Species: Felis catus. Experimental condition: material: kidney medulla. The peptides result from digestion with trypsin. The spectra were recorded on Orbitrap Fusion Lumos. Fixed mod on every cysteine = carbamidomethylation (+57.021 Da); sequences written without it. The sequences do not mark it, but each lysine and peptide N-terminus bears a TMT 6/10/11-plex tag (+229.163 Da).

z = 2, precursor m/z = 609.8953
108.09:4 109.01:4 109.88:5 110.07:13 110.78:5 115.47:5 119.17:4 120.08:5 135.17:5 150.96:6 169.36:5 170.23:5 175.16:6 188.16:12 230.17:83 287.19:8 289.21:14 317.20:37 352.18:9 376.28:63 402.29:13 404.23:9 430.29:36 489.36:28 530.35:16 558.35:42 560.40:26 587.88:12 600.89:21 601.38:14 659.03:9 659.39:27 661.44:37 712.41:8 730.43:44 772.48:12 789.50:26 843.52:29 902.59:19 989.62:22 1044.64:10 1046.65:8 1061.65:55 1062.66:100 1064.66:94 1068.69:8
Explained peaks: cleaved tag (230.17) | y(1) (376.28) | b(5) (730.43) | b(3) (558.35) | b(1) (317.20) | y(4) (661.44) | b(2) (430.29) | b(6) (843.52) | y(2) (489.36) | b(4) (659.39) | y(3) (560.40) | y(5) (789.50) | precursor-H2O^2+ (600.89) | y(6) (902.59) | a(3) (530.35) | precursor-NH3^2+ (601.38) | a(1) (289.21) | a(2) (402.29) | y(5)-NH3 (772.48) | b(5)-H2O (712.41)
Assignment: SLQTALK
Estimated probability: 99%
Not ruled out: none
Formula: C49[13C]8H101N11[15N]2O15 | Calculated mass: 1217.7749 Da | Error: +0.9 ppm | Bond coverage: 6 of 6 | Organism: Felis catus | Observed mass: 1217.776 Da | Order not fixed by the main ion series: none